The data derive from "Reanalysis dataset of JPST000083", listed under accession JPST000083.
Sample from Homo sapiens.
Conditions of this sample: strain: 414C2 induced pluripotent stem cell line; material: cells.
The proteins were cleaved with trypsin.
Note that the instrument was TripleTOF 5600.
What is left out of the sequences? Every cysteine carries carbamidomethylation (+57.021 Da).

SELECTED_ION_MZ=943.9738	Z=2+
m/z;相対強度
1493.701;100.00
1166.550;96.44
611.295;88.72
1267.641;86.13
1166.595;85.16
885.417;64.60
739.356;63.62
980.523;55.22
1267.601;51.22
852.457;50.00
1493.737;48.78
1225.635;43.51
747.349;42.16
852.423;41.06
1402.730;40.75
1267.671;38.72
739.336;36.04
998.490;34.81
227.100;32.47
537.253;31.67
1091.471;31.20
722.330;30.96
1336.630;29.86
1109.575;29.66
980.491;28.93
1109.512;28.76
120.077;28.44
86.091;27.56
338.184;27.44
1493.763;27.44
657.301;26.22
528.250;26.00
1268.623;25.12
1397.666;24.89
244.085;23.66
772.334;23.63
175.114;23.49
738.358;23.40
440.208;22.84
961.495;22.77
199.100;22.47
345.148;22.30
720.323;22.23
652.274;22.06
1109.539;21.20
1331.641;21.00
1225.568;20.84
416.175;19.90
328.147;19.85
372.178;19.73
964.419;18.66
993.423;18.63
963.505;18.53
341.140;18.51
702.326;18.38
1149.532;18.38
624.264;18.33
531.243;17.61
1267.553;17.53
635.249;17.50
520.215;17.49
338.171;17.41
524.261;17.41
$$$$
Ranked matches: {"GFDQTINLILDESHER": "90%"}
Mods: none | Chemical formula: C81H127N23O29 | Theoretical neutral mass: 1885.9170 Da | Bonds covered: 6 of 15 | Protein match: U6 snRNA-associated Sm-like protein LSm8 (LSM8, O95777) | Residues: 29-44 | Species: Homo sapiens | Precursor neutral mass: 1885.933 Da
Matched peaks:
528.25,y4
657.30,y5
772.33,y6
885.42,y7
998.49,y8
1225.64,y10
980.49,y8-H2O